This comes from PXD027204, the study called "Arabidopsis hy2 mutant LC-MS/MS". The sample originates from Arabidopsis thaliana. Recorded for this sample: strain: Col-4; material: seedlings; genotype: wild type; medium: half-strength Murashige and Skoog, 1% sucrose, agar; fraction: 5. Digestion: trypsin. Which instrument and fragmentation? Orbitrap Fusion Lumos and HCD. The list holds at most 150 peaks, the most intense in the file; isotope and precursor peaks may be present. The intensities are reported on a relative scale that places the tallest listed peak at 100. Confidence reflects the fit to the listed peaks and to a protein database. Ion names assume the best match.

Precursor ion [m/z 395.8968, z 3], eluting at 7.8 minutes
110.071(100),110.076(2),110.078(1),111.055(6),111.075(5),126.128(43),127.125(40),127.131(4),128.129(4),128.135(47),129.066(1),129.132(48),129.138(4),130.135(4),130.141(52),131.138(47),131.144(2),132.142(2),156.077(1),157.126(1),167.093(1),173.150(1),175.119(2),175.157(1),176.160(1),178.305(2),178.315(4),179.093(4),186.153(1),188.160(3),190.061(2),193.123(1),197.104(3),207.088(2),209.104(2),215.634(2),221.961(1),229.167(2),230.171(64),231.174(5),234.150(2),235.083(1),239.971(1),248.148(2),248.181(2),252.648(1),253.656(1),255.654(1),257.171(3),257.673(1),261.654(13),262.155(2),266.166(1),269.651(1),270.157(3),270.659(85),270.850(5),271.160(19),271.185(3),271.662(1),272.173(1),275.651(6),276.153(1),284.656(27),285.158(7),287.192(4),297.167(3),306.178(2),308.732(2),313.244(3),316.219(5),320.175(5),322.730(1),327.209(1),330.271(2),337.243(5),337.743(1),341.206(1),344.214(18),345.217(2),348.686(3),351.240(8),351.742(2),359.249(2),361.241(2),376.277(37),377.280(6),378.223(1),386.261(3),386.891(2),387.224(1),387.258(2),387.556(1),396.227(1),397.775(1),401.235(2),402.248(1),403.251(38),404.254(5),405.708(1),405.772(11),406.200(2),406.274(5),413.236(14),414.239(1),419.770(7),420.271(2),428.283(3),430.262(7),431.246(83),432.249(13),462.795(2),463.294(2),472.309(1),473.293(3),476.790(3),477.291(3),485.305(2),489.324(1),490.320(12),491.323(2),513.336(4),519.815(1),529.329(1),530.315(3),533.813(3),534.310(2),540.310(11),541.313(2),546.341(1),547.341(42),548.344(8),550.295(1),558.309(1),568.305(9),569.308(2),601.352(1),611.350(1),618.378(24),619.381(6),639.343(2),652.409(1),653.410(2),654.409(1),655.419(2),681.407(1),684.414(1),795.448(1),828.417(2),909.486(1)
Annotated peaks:
y1 +K(+229.16) 376.277
y2 +N 490.320
y3 +G 547.341
y4 +A 618.378
y5^2 +H 378.223
b1 +(+229.16)-G 287.192
b2 +G 344.214
b3 +S 431.246
b4 +H 568.305
b4^2 284.656
b5 +A 639.343
b5^2 320.175
b6^2 +G 348.686
b7^2 +N 405.708
y1-NH3 359.249
y2-H2O 472.309
y2-NH3 473.293
y3-H2O 529.329
y3-NH3 530.315
y4-NH3 601.352
b3-H2O 413.236
b4-H2O 550.295
b4-H2O^2 275.651
a2 316.219
a3 403.251
a4 540.310
a5 611.350
internal-AG 129.066
internal-HA 209.104
imm H 110.071
intact tag 230.171
reporter ion 126.128
reporter ion 127.125
reporter ion 127.131
reporter ion 128.129
reporter ion 128.135
reporter ion 129.132
reporter ion 129.138
reporter ion 130.135
reporter ion 130.141
reporter ion 131.138
reporter ion 131.144
reporter ion+i 132.142
intact tag+i 231.174
b4-H2O^2+i 276.153
b4^2+i 285.158
b2+i 345.217
y1+i 377.280
a3+i 404.254
b3-H2O+i 414.239
b3+i 432.249
y2+i 491.323
a4+i 541.313
y3+i 548.344
b4+i 569.308
y4+i 619.381
Top candidate: (+229.16)-GGSHAGNK(+229.16) [99%]
PTMs: a TMT 6/10/11-plex tag on the N-terminus and a TMT 6/10/11-plex tag on K8; Theoretical neutral mass: 1184.6668 Da; Precursor mass error: +1.5 ppm; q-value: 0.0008; Order taken from the database: none